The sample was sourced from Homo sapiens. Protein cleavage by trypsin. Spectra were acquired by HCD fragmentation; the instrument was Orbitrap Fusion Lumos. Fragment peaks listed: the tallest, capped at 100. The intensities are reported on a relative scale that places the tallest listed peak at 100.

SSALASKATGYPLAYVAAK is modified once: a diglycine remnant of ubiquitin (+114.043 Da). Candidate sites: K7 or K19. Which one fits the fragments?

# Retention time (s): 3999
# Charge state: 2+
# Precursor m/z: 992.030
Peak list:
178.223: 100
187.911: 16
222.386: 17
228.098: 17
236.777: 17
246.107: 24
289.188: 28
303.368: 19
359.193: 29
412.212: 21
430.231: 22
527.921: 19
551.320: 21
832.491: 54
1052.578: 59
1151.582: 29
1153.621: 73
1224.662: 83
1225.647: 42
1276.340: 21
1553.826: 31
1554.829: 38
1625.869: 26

It is on K7, making the peptide SSALASK(gg)ATGYPLAYVAAK. Placement on K7 fits y10 at 1052.578, y11 at 1153.621 and y12 at 1224.662; placement on K19 does not.

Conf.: firm
Explained peaks: {"289.188": "y3", "551.320": "y5", "832.491": "y8", "1052.578": "y10", "1153.621": "y11", "1224.662": "y12", "1553.826": "y14", "246.107": "b3", "359.193": "b4", "430.231": "b5", "1151.582": "b11", "228.098": "b3-H2O", "1554.829": "y14 isotope"}